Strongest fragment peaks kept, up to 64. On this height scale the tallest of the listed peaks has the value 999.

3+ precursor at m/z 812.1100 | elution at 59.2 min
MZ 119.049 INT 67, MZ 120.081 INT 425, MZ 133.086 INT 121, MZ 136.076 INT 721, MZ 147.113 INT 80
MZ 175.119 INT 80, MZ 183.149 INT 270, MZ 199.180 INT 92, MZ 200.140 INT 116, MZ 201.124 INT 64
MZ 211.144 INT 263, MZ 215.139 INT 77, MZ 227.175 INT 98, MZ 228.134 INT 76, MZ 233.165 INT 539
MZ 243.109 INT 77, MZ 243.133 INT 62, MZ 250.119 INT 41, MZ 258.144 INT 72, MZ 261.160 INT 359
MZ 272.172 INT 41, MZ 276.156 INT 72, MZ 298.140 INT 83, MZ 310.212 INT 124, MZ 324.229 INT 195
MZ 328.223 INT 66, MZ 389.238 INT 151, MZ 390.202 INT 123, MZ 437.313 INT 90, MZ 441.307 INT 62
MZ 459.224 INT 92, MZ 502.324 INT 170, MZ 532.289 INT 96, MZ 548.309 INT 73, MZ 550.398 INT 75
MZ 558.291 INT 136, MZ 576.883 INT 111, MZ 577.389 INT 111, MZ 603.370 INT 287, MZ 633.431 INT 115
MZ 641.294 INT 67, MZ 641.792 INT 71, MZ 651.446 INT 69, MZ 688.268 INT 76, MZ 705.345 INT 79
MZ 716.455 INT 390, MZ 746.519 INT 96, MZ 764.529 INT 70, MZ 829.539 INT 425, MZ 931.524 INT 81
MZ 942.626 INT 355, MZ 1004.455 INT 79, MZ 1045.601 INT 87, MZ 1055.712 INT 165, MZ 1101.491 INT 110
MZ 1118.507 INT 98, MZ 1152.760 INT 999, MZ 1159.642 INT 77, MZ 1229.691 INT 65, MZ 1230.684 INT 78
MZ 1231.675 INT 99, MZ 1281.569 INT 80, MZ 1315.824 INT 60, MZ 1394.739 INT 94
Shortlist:
* FLESVEGNQNYPLLLLTLLEK at M+1, 0.80
* anything else, 0.20
Measured neutral mass: 2433.308 Da (M+1 peak)
Interpreted peaks: [(1152.760, "y10"), (136.076, "imm(Y)"), (233.165, "a2"), (120.081, "imm(F)"), (829.539, "y7"), (716.455, "y6"), (261.160, "b2"), (942.626, "y8"), (603.370, "y5"), (183.149, "internal-PL-CO"), (211.144, "internal-PL"), (324.229, "internal-PLL"), (502.324, "y4"), (1055.712, "y9"), (389.238, "y3"), (558.291, "b5-H2O"), (310.212, "internal-LLT-H2O"), (390.202, "b3"), (577.389, "y10(2+) isotope"), (576.883, "y10(2+)"), (1101.491, "b10-NH3"), (1118.507, "b10"), (227.175, "internal-LL"), (459.224, "b4-H2O"), (199.180, "internal-LL-CO"), (437.313, "internal-PLLL"), (147.113, "y1"), (1281.569, "b11"), (705.345, "b6"), (215.139, "internal-LT"), (243.109, "internal-NQ"), (550.398, "internal-PLLLL"), (276.156, "y2"), (258.144, "y2-H2O"), (651.446, "internal-PLLLLT"), (328.223, "internal-LLT"), (441.307, "internal-LLLT"), (243.133, "internal-LE"), (1315.824, "y11")]

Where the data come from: Taxonomy: Homo sapiens. Proteolysis: trypsin. Fragmentation type: HCD.